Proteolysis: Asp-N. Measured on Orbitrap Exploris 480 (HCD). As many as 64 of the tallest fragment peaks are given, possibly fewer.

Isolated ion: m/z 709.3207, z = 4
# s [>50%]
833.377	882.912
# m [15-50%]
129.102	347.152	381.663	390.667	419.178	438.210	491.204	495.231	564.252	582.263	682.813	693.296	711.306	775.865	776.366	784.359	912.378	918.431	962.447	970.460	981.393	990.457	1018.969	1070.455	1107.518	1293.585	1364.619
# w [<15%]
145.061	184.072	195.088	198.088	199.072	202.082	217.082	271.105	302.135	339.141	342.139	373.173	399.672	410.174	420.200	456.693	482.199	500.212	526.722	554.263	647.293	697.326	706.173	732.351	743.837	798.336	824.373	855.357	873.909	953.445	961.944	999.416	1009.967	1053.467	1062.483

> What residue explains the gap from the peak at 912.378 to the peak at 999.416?
The gap is 87.038, which matches serine (S), residue mass 87.032.

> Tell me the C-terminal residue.
Glycine, i.e. G.

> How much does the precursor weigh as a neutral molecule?
Computed: 2833.254 Da. Method: (m/z − 1.00728) × 4.

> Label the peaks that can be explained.
833.377 y17++ | 882.912 y18++ | 711.306 b8 | 776.366 y16++ isotope | 582.263 b7 | 918.431 y19++ | 970.460 y10 | 775.865 y16++ | 682.813 y14++ | 495.231 b6 | 564.252 b7-H2O | 1364.619 y14 | 784.359 y8 | 1107.518 y11 | 1293.585 y13 | 438.210 b5 | 347.152 b8-H2O++ | 990.457 y21++ | 1070.455 b13 | 1018.969 y22++ | 390.667 b9-H2O++ | 693.296 b8-H2O | 419.178 b10-H2O++ | 491.204 b12-H2O++ | 962.447 y20++ isotope | 912.378 b11 | 647.293 y13++ | 199.072 int SE-H2O | 1062.483 y23++ | 554.263 y11++ | 732.351 y15++ | 798.336 b9 | 999.416 b12 | 824.373 y17-H2O++ | 456.693 b11++ | 202.082 int GGS | 145.061 int GS | 873.909 y18-H2O++ | 961.944 y20++ | 526.722 b13-H2O++ | 339.141 b4 | 855.357 b10 | 420.200 b5-H2O | 217.082 int SE | 373.173 int VGSE | 399.672 b9++ | 1009.967 y22-H2O++ | 302.135 int VDS | 184.072 int GGS-H2O | 697.326 y7 | 500.212 b12++ | 195.088 b2

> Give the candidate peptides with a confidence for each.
{"HGGSVGSESGGSAVDSVAGEHSVSGRSSAYG": "99%"}

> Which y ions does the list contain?
y7, y8, y10, y11, y13, y14, y15, y16, y17, y18, y19, y20, y21, y22 and y23.

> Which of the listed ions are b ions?
b2, b4, b5, b6, b7, b8, b9, b10, b11, b12 and b13.